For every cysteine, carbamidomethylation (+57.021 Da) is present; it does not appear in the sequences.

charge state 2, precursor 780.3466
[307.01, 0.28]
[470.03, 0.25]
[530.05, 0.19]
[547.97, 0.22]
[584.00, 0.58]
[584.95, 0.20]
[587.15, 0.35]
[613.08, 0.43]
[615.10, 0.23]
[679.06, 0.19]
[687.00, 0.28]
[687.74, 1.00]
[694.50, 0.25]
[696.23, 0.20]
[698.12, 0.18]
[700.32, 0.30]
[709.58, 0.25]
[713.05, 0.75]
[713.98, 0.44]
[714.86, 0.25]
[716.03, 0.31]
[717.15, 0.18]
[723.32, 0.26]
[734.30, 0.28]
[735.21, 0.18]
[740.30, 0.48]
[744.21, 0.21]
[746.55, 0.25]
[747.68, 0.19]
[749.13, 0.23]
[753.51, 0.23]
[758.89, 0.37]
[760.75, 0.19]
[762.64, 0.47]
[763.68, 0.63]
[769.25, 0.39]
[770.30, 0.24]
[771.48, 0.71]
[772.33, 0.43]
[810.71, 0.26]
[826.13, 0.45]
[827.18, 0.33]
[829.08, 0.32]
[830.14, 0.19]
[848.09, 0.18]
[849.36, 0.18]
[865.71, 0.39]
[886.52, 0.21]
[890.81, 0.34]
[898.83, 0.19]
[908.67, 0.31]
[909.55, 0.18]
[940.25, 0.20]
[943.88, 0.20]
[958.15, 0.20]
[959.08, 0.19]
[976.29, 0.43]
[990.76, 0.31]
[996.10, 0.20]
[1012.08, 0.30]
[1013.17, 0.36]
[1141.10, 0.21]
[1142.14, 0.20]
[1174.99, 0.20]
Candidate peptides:
- SVTMEWLENYCK - almost certain
Formula: C68H102N16O22S2 | Calculated mass: 1558.6796 Da | Error: -0.6 ppm | Backbone bonds with an ion: 6 of 11 | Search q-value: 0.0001 | Observed mass: 1558.679 Da
Ion assignments:
[307.01, 0.28] "y2"
[470.03, 0.25] "y3"
[530.05, 0.19] "b5-H2O"
[547.97, 0.22] "b5"
[584.00, 0.58] "y4"
[584.95, 0.20] "y4 13C"
[587.15, 0.35] "n/a"
[613.08, 0.43] "n/a"
[615.10, 0.23] "n/a"
[679.06, 0.19] "n/a"
[687.00, 0.28] "n/a"
[687.74, 1.00] "n/a"
[694.50, 0.25] "n/a"
[696.23, 0.20] "n/a"
[698.12, 0.18] "n/a"
[700.32, 0.30] "n/a"
[709.58, 0.25] "n/a"
[713.05, 0.75] "y5"
[713.98, 0.44] "y5 13C"
[714.86, 0.25] "n/a"
[716.03, 0.31] "n/a"
[717.15, 0.18] "n/a"
[723.32, 0.26] "n/a"
[734.30, 0.28] "n/a"
[735.21, 0.18] "n/a"
[740.30, 0.48] "n/a"
[744.21, 0.21] "n/a"
[746.55, 0.25] "n/a"
[747.68, 0.19] "n/a"
[749.13, 0.23] "n/a"
[753.51, 0.23] "n/a"
[758.89, 0.37] "n/a"
[760.75, 0.19] "n/a"
[762.64, 0.47] "n/a"
[763.68, 0.63] "n/a"
[769.25, 0.39] "n/a"
[770.30, 0.24] "n/a"
[771.48, 0.71] "precursor-H2O^2"
[772.33, 0.43] "n/a"
[810.71, 0.26] "n/a"
[826.13, 0.45] "y6"
[827.18, 0.33] "n/a"
[829.08, 0.32] "n/a"
[830.14, 0.19] "n/a"
[848.09, 0.18] "n/a"
[849.36, 0.18] "n/a"
[865.71, 0.39] "n/a"
[886.52, 0.21] "n/a"
[890.81, 0.34] "n/a"
[898.83, 0.19] "n/a"
[908.67, 0.31] "n/a"
[909.55, 0.18] "n/a"
[940.25, 0.20] "n/a"
[943.88, 0.20] "n/a"
[958.15, 0.20] "b8-H2O"
[959.08, 0.19] "n/a"
[976.29, 0.43] "b8"
[990.76, 0.31] "n/a"
[996.10, 0.20] "n/a"
[1012.08, 0.30] "y7"
[1013.17, 0.36] "n/a"
[1141.10, 0.21] "n/a"
[1142.14, 0.20] "n/a"
[1174.99, 0.20] "n/a"

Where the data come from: The peptides result from digestion with trypsin. Acquired with CID fragmentation. Low-resolution MS/MS; allow 0.5 m/z on fragment masses.